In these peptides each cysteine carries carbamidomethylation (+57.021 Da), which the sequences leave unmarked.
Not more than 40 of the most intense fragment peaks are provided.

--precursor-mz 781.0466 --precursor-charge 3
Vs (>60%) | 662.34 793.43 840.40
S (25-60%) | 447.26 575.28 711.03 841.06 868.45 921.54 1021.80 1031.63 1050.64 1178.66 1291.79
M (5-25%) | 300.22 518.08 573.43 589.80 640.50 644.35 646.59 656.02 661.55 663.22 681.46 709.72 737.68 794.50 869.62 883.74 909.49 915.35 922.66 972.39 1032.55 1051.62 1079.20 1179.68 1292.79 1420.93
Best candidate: GPLLMQDIYFLEQMSQFDR[Label:13C(6)15N(4)]
Conf.: confident, 99%
Calculated monoisotopic mass: 2340.1158 Da
Mass error: +0.9 ppm
Explained intensity: 87%
Bond coverage: 13 of 18
Order not shown by the fragments: G1-M5, D7-I8
Interpreted peaks: {"300.22": "y2", "447.26": "y3", "573.43": "y9-H2O^2+", "575.28": "y4", "589.80": "b10^2+", "640.50": "b6", "644.35": "y5-H2O", "646.59": "b11^2+", "656.02": "y10^2+", "662.34": "y5", "663.22": "y5 M+1", "711.03": "b12^2+", "737.68": "y11^2+", "793.43": "y6", "794.50": "y6 M+1", "840.40": "b14^2+", "868.45": "b8", "869.62": "b8 M+1", "915.35": "y14^2+", "921.54": "y7", "922.66": "y7 M+1", "1021.80": "b17^2+", "1031.63": "b9", "1050.64": "y8", "1051.62": "y8 M+1", "1079.20": "b18^2+", "1178.66": "b10", "1179.68": "b10 M+1", "1291.79": "b11", "1292.79": "b11 M+1", "1420.93": "b12"}

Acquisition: Sample from Staphylococcus aureus subsp. aureus str. Newman. Proteolytic enzyme: trypsin. Fragmented using CID. Fragment m/z values are accurate only to about 0.5.